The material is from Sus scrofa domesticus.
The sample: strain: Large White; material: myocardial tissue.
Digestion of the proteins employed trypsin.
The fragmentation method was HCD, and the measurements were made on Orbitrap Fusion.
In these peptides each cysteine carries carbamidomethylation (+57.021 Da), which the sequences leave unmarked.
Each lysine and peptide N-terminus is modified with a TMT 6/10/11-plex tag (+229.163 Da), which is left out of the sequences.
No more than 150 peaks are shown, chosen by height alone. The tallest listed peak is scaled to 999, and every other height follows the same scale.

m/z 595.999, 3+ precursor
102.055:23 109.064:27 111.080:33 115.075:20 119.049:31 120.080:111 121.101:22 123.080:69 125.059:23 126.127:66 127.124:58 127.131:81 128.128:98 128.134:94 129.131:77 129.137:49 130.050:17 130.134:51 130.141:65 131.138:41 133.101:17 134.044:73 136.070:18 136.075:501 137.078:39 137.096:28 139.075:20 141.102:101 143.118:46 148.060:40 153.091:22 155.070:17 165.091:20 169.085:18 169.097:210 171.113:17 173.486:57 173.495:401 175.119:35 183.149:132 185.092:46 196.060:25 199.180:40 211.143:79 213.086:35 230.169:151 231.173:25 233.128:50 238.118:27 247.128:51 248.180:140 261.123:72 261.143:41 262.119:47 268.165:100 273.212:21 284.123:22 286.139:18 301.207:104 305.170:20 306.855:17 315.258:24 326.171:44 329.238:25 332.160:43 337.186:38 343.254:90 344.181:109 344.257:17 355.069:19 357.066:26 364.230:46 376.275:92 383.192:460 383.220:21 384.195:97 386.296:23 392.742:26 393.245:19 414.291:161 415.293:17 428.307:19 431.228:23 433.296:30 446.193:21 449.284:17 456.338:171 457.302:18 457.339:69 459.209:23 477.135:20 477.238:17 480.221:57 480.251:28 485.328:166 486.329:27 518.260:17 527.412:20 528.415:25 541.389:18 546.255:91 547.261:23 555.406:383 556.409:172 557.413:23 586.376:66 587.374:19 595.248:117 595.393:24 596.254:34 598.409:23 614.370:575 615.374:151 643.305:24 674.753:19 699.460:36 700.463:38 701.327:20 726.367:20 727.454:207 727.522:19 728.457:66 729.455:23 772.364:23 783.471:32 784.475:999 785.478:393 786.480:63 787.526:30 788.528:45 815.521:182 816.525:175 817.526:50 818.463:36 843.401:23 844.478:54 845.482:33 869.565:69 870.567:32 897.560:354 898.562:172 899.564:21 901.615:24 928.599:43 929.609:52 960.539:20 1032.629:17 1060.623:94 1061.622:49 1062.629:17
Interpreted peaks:
- 102.055: Imm-E
- 126.127: reporter
- 127.124: reporter
- 127.131: reporter
- 128.128: reporter
- 128.134: reporter
- 129.131: reporter
- 129.137: reporter
- 130.134: reporter
- 130.141: reporter
- 131.138: reporter
- 134.044: y1
- 136.075: Imm-Y
- 137.078: Imm-Y 13C
- 141.102: int. PA-CO
- 143.118: int. LG-CO
- 169.097: int. PA
- 171.113: int. LG
- 183.149: int. PL-CO
- 185.092: int. DP-CO
- 211.143: int. PL
- 213.086: int. DP
- 230.169: cleaved tag
- 231.173: cleaved tag 13C
- 233.128: int. YP-CO
- 247.128: y2
- 261.123: int. YP
- 268.165: int. PAV
- 273.212: a1
- 286.139: int. AVD
- 301.207: b1
- 326.171: y3-H2O
- 332.160: int. YPA
- 344.181: y3
- 383.192: int. PAVD
- 384.195: int. PAVD 13C
- 386.296: a2
- 414.291: b2
- 415.293: b2 13C
- 431.228: int. GIYP
- 459.209: y4
- 485.328: b3
- 486.329: b3 13C
- 586.376: a4
- 587.374: a4 13C
- 614.370: b4
- 615.374: b4 13C
- 699.460: a5
- 726.367: y7
- 727.454: b5
- 728.457: b5 13C
- 729.455: b5 13C2
- 784.475: b6
- 785.478: b6 13C
- 786.480: b6 13C2
- 869.565: a7
- 870.567: a7 13C
- 897.560: b7
- 898.562: b7 13C
- 899.564: b7 13C2
- 1032.629: a8
- 1060.623: b8
- 1061.622: b8 13C
- 1062.629: b8 13C2
Suggested sequence: AIAELGIYPAVDPLD - 0.99
Modifications: only the fixed ones | Molecular formula: C80[13C]4H133N16[15N]O25 | Calculated mass: 1784.9763 Da | Explained intensity: 63% | Order not fixed by the main ion series: P9-V11